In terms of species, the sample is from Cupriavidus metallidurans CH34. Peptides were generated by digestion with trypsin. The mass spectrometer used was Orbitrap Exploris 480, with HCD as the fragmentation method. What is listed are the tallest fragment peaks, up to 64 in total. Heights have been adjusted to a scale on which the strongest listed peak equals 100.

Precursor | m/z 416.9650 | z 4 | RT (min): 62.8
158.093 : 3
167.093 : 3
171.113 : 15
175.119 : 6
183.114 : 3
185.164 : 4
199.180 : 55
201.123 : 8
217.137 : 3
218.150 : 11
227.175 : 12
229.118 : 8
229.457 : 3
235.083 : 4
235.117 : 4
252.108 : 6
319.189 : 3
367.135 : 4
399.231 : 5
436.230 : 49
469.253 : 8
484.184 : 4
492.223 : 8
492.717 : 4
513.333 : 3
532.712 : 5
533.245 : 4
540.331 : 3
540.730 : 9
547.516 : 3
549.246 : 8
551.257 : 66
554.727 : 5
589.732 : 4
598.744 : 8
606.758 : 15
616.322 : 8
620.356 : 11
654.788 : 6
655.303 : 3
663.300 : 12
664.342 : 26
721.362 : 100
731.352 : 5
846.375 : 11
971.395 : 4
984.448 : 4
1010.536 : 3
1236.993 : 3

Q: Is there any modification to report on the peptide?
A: Negative.

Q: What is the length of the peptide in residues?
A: 15 residues.

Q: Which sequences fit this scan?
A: ILILDNHDDFGGHAK, probability 99%

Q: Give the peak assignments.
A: 199.180 = a2, 606.758 = y11++, 663.300 = y12++, 227.175 = b2, 218.150 = y2, 846.375 = y8, 540.730 = y10-NH3++, 492.223 = y9++, 469.253 = y5, 201.123 = y2-NH3, 616.322 = y6, 549.246 = y10++, 654.788 = y12-NH3++, 731.352 = y7, 367.135 = DNH internal

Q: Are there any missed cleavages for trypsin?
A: No site was missed.